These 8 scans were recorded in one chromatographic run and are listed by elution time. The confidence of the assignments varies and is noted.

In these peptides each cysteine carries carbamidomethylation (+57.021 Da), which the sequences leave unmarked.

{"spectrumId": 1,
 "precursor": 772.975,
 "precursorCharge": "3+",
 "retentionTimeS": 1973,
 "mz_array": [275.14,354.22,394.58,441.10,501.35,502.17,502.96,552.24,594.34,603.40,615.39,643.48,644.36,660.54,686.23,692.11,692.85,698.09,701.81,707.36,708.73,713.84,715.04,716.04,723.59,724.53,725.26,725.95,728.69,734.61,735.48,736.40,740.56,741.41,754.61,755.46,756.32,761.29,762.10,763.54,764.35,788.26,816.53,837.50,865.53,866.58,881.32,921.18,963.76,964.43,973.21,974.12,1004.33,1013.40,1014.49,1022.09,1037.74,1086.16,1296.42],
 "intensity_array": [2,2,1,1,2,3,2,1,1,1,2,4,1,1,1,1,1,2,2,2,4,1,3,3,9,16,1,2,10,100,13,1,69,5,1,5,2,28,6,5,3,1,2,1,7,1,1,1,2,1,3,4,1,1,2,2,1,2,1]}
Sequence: ENQSEGKGSDS[+79.9663]DSEGDNPEKK
Confidence in the match: about even
Also possible: ENQSEGKGS[+79.9663]DSDSEGDNPEKK [less likely]; ENQSEGKGSDSDS[+79.9663]EGDNPEKK [less likely]
The doubt is over which residue is modified.
Source protein: Vacuolar protein sorting-associated protein 4A (Vps4a, Q8VEJ9)
Location: 87-107
Interpreted peaks, assuming the first: 502.17 y9++, 740.56 precursor-H3PO4+++, 755.46 b7-H2O, 816.53 y16-H3PO4++, 865.53 y16++, 1022.09 b19++

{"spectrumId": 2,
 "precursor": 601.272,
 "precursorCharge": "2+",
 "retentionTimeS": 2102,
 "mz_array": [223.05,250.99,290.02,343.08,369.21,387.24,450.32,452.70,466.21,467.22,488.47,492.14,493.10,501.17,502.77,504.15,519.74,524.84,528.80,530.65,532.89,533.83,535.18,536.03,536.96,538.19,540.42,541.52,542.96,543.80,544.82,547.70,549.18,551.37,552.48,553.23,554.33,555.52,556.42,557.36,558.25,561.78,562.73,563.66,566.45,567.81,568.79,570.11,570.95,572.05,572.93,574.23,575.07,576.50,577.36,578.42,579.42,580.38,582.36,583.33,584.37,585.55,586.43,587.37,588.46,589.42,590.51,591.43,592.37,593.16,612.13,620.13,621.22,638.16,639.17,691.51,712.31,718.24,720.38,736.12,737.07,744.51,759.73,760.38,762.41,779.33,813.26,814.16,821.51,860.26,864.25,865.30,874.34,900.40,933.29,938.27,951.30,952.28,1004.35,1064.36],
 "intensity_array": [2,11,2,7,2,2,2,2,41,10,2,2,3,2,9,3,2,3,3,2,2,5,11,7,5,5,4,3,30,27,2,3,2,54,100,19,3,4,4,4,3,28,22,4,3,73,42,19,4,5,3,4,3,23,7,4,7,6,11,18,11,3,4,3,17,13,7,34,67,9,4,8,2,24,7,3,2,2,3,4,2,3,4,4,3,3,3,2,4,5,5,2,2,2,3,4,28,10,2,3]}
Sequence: HLSGSS[+79.9663]SPPPR
Confidence in the match: about even
Also possible: HLSGSSS[+79.9663]PPPR [less likely]; HLSGS[+79.9663]SSPPPR [less likely]; HLS[+79.9663]GSSSPPPR [less likely]
The doubt is over which residue is modified.
Source protein: Pleckstrin homology domain-containing family A member 7 (Plekha7, Q3UIL6)
Location: 476-486
Interpreted peaks, assuming the first: 223.05 a2, 250.99 b2, 369.21 y3, 466.21 y4, 467.22 y4 M+1, 535.18 y5-H2O, 551.37 b6-H3PO4, 552.48 precursor-H3PO4++, 553.23 y5, 554.33 y5 M+1, 592.37 precursor-H2O++, 638.16 b7-H3PO4, 639.17 b7-H3PO4 M+1, 718.24 b7-H2O, 720.38 y6, 736.12 b7, 737.07 b7 M+1, 864.25 y8, 865.30 y8 M+1, 933.29 y9-H2O, 951.30 y9, 952.28 y9 M+1, 1064.36 y10

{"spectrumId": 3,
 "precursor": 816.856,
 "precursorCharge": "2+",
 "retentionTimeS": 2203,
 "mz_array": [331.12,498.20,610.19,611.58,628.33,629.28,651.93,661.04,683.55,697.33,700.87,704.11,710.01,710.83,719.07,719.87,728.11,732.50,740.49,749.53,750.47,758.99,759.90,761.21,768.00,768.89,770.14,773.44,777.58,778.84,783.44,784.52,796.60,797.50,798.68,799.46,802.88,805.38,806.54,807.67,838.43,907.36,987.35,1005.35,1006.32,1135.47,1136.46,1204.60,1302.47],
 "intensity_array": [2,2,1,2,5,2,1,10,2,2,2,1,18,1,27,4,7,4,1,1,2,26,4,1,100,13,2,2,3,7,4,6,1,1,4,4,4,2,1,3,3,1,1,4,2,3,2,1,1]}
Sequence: VDGKLDS[+79.9663]PSRS[+79.9663]PSK
Confidence in the match: more likely than not
Also possible: VDGKLDS[+79.9663]PS[+79.9663]RSPSK [less likely]
The doubt is over which residue is modified.
Source protein: Phospholipid transfer protein C2CD2L (C2cd2l, Q80X80)
Location: 458-471
Interpreted peaks, assuming the first: 628.33 b6, 629.28 b6 M+1, 661.04 y12-H3PO4++, 697.33 b7-H3PO4, 710.01 y12++, 740.49 y7-H3PO4, 768.00 precursor-H3PO4++, 838.43 y7, 907.36 y8-H3PO4, 1005.35 y8, 1006.32 y8 M+1, 1204.60 b11-H3PO4

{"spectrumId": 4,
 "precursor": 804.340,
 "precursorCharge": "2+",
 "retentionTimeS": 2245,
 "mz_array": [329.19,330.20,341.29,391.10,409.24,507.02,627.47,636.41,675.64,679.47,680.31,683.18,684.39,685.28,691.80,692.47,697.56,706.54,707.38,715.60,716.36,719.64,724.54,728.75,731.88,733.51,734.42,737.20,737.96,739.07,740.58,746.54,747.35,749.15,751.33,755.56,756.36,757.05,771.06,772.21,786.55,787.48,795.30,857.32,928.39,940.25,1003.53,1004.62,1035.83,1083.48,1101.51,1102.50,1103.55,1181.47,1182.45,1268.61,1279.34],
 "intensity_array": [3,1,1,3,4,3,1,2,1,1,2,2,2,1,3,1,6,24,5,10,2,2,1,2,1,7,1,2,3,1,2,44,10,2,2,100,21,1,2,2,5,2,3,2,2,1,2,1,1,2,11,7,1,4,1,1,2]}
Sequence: THTS[+79.9663]PPRAPSS[+79.9663]PGR
Confidence in the match: more likely than not
Also possible: THTS[+79.9663]PPRAPS[+79.9663]SPGR [less likely]
The doubt is over which residue is modified.
Source protein: Hepatic and glial cell adhesion molecule (Hepacam, Q640R3)
Location: 376-389
Interpreted peaks, assuming the first: 329.19 y3, 409.24 b4-H3PO4, 507.02 b4, 680.31 y6, 751.33 y7, 755.56 precursor-H3PO4++, 795.30 precursor-H2O++, 1003.53 y10-H3PO4, 1004.62 y10-H3PO4 M+1, 1101.51 y10, 1102.50 y10 M+1, 1181.47 b11-H3PO4, 1182.45 b11-H3PO4 M+1, 1279.34 b11

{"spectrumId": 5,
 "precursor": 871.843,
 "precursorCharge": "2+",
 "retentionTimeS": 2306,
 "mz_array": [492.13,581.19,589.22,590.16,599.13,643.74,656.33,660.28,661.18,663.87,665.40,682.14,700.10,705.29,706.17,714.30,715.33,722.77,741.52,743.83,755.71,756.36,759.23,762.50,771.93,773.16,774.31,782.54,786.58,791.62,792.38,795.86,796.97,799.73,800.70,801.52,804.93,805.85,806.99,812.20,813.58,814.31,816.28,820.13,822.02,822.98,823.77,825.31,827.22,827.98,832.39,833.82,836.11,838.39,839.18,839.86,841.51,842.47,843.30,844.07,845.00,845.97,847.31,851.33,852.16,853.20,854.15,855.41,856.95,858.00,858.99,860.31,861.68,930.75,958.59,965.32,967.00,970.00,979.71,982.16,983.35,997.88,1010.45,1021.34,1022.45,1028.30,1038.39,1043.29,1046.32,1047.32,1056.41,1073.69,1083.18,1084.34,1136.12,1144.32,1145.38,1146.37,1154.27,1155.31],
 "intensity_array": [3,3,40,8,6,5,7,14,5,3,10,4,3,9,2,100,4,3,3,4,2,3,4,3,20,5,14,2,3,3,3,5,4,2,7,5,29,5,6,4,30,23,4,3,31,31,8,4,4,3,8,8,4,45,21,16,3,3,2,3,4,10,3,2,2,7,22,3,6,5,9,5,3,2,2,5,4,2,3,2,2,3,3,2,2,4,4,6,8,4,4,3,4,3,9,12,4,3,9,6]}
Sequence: EADPGETS[+79.9663]SEAPSETR
Confidence in the match: about even
Also possible: EADPGETSS[+79.9663]EAPSETR [about even]
The doubt is over which residue is modified.
Interpreted peaks, assuming the first: 492.13 y4, 581.19 b6-H2O, 589.22 y5, 590.16 y5 M+1, 599.13 b6, 660.28 y6, 661.18 y6 M+1, 682.14 b7-H2O, 705.29 y13-H2O++, 714.30 y13++, 771.93 y14++, 822.98 precursor-H3PO4++, 1043.29 y9, 1046.32 y10-H3PO4, 1047.32 y10-H3PO4 M+1, 1056.41 b11-H3PO4, 1083.18 b10, 1084.34 b10 M+1, 1144.32 y10, 1145.38 y10 M+1, 1154.27 b11, 1155.31 b11 M+1

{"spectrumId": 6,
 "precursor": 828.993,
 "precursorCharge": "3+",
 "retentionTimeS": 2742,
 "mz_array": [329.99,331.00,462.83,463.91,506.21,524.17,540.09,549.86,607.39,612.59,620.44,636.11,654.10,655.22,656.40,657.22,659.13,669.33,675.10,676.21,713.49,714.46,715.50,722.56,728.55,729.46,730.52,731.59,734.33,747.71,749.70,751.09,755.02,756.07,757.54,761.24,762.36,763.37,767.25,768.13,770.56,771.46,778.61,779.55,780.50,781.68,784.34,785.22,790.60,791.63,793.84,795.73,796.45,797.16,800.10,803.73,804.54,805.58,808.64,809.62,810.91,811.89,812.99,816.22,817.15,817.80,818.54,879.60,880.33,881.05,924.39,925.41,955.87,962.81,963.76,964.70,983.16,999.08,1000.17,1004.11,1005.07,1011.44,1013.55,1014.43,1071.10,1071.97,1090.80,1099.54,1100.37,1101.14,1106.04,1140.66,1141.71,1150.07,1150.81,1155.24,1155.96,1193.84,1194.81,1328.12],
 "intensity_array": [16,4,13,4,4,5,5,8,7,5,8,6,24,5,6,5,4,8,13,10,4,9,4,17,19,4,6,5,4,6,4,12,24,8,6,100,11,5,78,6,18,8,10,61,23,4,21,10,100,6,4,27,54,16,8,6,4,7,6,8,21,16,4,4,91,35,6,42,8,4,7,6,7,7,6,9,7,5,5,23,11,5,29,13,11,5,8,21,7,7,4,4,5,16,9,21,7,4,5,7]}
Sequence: VSTGDTS[+79.9663]PCGTEDSSPASPMHER
Confidence in the match: highly likely
Formula: C94H150N29O44PS2
Interpreted peaks: 462.83 y8++, 607.39 y11++, 669.33 y5, 714.46 y19+++, 722.56 y13++, 751.09 y14++, 767.25 y21+++, 796.45 precursor-H3PO4+++, 879.60 y16++, 924.39 y8, 964.70 y18-H3PO4++, 1011.44 y9, 1013.55 y18++, 1071.10 y19++, 1099.54 y20++, 1101.14 y21-H3PO4++, 1150.07 y21++, 1155.96 b22++

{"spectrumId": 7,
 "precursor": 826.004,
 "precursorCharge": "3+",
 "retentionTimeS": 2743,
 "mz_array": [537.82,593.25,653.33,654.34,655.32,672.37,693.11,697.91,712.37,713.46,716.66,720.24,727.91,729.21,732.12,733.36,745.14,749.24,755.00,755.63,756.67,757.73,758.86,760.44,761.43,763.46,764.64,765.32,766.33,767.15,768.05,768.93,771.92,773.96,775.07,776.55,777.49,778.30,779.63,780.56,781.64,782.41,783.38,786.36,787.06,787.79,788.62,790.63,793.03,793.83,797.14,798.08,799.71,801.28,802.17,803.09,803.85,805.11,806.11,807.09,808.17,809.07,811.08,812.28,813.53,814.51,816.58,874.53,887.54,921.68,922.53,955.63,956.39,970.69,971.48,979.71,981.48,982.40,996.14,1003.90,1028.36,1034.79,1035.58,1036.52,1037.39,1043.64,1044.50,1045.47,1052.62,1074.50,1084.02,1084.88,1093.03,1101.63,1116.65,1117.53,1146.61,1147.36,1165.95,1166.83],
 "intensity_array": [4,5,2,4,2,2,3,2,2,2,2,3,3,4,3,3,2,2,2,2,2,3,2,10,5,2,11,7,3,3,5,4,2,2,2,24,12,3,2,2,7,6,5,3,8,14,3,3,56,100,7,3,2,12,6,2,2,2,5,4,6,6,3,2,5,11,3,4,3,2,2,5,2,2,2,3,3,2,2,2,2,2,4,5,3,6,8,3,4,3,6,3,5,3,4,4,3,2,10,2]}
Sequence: YQEDS[+79.9663]DPERSDYEEHQLQK
Confidence in the match: highly likely
Also possible: YQEDSDPERS[+79.9663]DYEEHQLQK [less likely]
The doubt is over which residue is modified.
Formula: C100H147N28O44P
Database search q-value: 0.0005
Source protein: RNA demethylase ALKBH5 (Alkbh5, Q3TSG4)
Location: 61-79
Interpreted peaks, assuming the first: 720.24 b6-H3PO4, 793.83 precursor-H3PO4+++, 801.28 b6-NH3, 802.17 b6-NH3 M+1, 1074.50 y8

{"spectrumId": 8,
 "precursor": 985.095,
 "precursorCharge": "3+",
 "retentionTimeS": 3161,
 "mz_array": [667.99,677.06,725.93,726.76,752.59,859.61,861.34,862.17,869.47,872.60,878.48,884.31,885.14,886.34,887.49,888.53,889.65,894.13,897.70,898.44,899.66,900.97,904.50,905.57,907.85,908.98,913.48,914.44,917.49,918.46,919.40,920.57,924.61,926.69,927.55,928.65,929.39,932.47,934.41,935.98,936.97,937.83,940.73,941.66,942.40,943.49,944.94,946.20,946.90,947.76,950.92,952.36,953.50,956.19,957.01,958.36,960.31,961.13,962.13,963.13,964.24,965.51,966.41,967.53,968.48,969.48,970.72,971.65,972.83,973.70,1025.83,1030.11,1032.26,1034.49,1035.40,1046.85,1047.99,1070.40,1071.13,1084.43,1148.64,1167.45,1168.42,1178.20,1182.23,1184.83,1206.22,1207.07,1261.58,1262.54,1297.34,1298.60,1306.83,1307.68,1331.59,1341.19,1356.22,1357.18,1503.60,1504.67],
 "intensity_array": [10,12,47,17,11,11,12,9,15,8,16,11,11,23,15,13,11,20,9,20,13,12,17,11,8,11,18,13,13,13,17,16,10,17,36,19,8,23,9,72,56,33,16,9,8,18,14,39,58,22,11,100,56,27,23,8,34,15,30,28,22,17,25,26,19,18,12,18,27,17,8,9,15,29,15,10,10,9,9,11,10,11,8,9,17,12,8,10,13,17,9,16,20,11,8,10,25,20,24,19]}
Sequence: IEVDESNVGSSKEEPGESS[+79.9663]PGDETVAPK
Confidence in the match: more likely than not
Also possible: IEVDESNVGSSKEEPGES[+79.9663]SPGDETVAPK [less likely]
The doubt is over which residue is modified.
Source protein: Zinc fingers and homeoboxes protein 1 (Zhx1, P70121)
Location: 630-657
Interpreted peaks, assuming the first: 725.93 y14++, 752.59 b14++, 886.34 b8, 887.49 b8 M+1, 894.13 b17++, 913.48 y9, 914.44 y9 M+1, 943.49 b9, 952.36 precursor-H3PO4+++, 962.13 y18++, 1034.49 y20++, 1167.45 y11, 1168.42 y11 M+1, 1184.83 y23++, 1306.83 y25++ or b26-H3PO4++, 1503.60 b14, 1504.67 b14 M+1

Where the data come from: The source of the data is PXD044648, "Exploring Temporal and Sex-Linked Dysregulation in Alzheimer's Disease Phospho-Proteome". The sample was obtained from Mus musculus. Conditions of this sample: material: hippocampus; time: 9 months of age; extract: TiO2-enriched phosphopeptides. The enzyme used for digestion was trypsin. Note that the data were acquired on LTQ Orbitrap Elite with CID fragmentation. Low-resolution MS/MS; allow 0.5 m/z on fragment masses.